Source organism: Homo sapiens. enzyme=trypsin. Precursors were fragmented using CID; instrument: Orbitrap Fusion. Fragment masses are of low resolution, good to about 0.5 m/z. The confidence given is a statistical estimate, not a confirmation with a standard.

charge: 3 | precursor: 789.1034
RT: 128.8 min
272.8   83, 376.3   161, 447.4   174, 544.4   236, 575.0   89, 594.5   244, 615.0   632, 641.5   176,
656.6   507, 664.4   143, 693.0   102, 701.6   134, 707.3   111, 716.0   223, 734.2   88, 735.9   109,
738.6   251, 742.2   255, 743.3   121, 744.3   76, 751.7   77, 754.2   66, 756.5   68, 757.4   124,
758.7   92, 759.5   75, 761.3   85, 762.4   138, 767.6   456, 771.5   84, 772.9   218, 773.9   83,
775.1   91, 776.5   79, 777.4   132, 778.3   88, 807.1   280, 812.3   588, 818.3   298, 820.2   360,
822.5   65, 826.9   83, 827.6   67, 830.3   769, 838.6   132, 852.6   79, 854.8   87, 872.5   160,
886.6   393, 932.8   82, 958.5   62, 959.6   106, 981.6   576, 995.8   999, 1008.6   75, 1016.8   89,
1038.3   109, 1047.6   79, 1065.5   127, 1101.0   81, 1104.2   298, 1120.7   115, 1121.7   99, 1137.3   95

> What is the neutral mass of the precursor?
2364.288 Da. Working: subtract the proton mass 1.00728 from the m/z, then multiply by 3.

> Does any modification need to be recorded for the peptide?
Yes. What should be reported: a TMT 6/10/11-plex tag on the N-terminus, a TMT 6/10/11-plex tag on K2, carbamidomethylation on C9 and a TMT 6/10/11-plex tag on K14.

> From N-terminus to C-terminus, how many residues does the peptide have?
It contains 14 residues.

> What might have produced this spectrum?
[TMT6plex]-YK[TMT6plex]ESFDVGC[Carbamidomethyl]NLFAK[TMT6plex] (0.95)

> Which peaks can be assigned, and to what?
995.8 b13++, 830.3 b10++, 615.0 b6++, 981.6 y6, 886.6 b11++, 594.5 y3, 772.9 b9++, 447.4 y2, 376.3 y1, 664.4 b7++, 693.0 b8++

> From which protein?
Chloride intracellular channel protein 2 (CLIC2, O15247), residues 106 to 119.

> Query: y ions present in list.
y1, y2, y3 and y6.